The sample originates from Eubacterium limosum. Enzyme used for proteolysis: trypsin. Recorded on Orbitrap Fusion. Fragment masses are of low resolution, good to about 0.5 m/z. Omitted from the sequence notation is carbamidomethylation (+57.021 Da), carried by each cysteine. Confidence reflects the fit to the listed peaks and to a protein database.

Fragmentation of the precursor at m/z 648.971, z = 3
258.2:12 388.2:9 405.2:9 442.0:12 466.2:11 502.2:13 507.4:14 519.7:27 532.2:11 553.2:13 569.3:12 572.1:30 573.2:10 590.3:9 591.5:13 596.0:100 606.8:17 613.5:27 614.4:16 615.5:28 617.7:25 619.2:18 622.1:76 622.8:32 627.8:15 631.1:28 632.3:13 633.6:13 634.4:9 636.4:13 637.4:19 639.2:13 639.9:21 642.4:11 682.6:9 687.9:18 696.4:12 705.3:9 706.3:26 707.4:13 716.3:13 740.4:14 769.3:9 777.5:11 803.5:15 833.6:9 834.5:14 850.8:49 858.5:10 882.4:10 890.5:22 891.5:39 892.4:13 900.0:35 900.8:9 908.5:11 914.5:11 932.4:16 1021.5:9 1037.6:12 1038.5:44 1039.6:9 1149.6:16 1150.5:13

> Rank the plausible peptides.
HYPAINWMESYSGYVK [confident, 99%]

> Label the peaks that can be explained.
b7^2 442.0; y4 466.2; b8^2 507.4; y9^2 532.2; y5 553.2; b9^2 572.1; b10^2 615.5; y11^2 682.6; b6 696.4; y6 716.3; b12^2 740.4; y7 803.5; b14^2 850.8; b7 882.4; b15^2 900.0; y8 932.4

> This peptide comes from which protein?
V-type ATP synthase alpha chain (atpA, A0AAC9QWM9), residues 430 to 445.